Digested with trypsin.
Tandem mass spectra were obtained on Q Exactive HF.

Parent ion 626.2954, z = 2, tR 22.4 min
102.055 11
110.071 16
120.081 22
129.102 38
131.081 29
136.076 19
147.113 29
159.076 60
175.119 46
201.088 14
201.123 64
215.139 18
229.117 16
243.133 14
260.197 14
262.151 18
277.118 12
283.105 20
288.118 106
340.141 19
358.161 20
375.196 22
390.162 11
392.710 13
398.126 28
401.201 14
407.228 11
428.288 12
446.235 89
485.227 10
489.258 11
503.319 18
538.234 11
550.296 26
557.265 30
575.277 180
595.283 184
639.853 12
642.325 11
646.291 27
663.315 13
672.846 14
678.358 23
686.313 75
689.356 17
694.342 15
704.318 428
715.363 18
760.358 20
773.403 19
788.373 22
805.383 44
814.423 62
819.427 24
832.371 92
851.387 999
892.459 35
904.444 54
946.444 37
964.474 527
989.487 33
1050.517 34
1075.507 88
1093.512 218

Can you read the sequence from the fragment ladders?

Precursor neutral mass is 1250.576 Da (m/z 626.2954, charge state 2+).

In the y series, reading runs from the C-terminus and begins at water plus a proton (19.018):
y1 175.119: +156.101 = R
y3 375.196: +200.077 = a gap, perhaps A + E
y4 446.235: +71.039 = A
y5 575.277: +129.042 = E
y6 704.318: +129.041 = E
y7 851.387: +147.069 = F
y8 964.474: +113.087 = L/I
y9 1093.512: +129.038 = E
Delta mass, final y ion to intact peptide (MH+): 158.07 = a gap, perhaps A + S, or G + T

b series | from N-terminus | start H+ (1.007):
b2 159.076: +158.069 = a gap, perhaps A + S, or G + T
b3 288.118: +129.042 = E
b4 401.201: +113.083 = L/I

Partial sequence: (158.069 Da)ELFEEA(200.077 Da)R. L = Leu or Ile.

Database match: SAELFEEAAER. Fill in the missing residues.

SA weighs 158.069, for the gap of 158.069.
AE weighs 200.080, for the gap of 200.077.
Its calculated mass is 1250.578 Da, and the precursor gives 1250.576.

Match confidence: 99%
Fragment assignments:
m/z 175.119: y1
m/z 375.196: y3
m/z 446.235: y4
m/z 575.277: y5
m/z 704.318: y6
m/z 851.387: y7
m/z 964.474: y8
m/z 1093.512: y9
m/z 159.076: b2
m/z 288.118: b3
m/z 401.201: b4
m/z 557.265: y5-H2O
m/z 686.313: y6-H2O
m/z 1075.507: y9-H2O
m/z 131.081: a2
m/z 201.088: internal AE
m/z 215.139: internal EL-CO
m/z 243.133: internal EL
m/z 277.118: internal FE
m/z 102.055: imm E
m/z 120.081: imm F